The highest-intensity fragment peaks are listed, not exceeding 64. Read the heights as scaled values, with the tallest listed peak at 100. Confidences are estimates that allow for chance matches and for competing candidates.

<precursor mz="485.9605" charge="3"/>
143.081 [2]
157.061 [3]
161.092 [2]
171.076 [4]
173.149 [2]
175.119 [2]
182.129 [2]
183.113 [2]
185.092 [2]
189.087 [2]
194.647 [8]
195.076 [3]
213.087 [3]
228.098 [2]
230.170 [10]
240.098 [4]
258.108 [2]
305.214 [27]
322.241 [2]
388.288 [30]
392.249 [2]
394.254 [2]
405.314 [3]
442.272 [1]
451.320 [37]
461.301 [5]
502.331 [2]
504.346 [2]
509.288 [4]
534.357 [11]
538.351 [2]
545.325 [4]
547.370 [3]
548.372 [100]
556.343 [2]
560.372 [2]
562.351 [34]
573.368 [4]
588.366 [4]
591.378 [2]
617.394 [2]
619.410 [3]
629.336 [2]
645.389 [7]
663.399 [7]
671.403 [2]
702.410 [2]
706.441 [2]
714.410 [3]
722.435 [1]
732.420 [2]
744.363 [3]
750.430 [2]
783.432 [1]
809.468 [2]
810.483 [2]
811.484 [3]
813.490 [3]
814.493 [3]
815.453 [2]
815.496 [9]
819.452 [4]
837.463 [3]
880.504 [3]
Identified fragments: 451.320 is y1, 548.372 is y2, 619.410 is y3, 706.441 is y4, 562.351 is b2, 663.399 is b3, 750.430 is b4, 837.463 is b5, 545.325 is b2-NH3, 645.389 is b3-H2O, 732.420 is b4-H2O, 819.452 is b5-H2O, 405.314 is a1, 534.357 is a2, 722.435 is a4, 809.468 is a5, 161.092 is int. TS-CO, 171.076 is int. TS-H2O, 189.087 is int. TS, 305.214 is intact tag
Assignment: K[TMTpro]ETSSAPK[TMTpro] [moderate, 80%]; alternatively [TMTpro]-KETSSAPK[TMTpro] [very weak, 15%]
Protein's organism: Mus musculus | Neutral mass: 1454.860 Da

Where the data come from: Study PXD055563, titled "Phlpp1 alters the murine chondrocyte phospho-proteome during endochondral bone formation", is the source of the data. This one is from Mus musculus. The sample: material: chondrocytes; extract: total protein (unenriched); fraction: 01. Protein cleavage by trypsin. Acquired on Orbitrap Fusion Lumos.